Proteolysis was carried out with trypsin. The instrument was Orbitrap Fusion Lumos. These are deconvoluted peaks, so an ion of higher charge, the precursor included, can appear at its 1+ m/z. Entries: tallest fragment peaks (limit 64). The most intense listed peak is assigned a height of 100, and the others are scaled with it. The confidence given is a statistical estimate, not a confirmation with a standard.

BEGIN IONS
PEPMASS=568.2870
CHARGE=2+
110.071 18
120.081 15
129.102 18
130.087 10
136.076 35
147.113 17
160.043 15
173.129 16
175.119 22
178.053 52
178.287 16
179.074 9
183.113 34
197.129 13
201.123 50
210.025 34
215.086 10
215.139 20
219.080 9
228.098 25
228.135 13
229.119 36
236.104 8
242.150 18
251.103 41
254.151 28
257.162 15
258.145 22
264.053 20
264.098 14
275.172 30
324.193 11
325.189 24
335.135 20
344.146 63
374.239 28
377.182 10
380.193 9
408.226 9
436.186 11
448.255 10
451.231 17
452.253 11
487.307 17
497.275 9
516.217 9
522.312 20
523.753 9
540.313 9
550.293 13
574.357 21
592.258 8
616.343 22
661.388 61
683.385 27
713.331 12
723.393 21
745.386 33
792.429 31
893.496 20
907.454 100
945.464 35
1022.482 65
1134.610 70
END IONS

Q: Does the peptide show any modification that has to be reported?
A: The answer is no.

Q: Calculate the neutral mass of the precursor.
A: 1134.559 Da, where the mass equals 2 times (m/z − 1.00728).

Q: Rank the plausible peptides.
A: LDDMSSIVQK (secure, 99%)

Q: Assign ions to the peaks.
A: 907.454 [y(8)]; 1022.482 [y(9)]; 344.146 [b(3)]; 661.388 [y(6)]; 201.123 [a(2)]; 229.119 [b(2)]; 792.429 [y(7)]; 275.172 [y(2)]; 374.239 [y(3)]; 258.145 [y(2)-NH3]; 574.357 [y(5)]; 129.102 [y(1)-H2O]; 147.113 [y(1)]; 257.162 [y(2)-H2O]; 130.087 [y(1)-NH3]

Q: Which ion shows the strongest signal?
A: m/z 907.454 represents y(8), namely the last 8 residues (DMSSIVQK), charge 1+.

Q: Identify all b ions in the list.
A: b2 and b3.

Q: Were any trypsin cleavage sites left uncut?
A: Missed cleavages: none.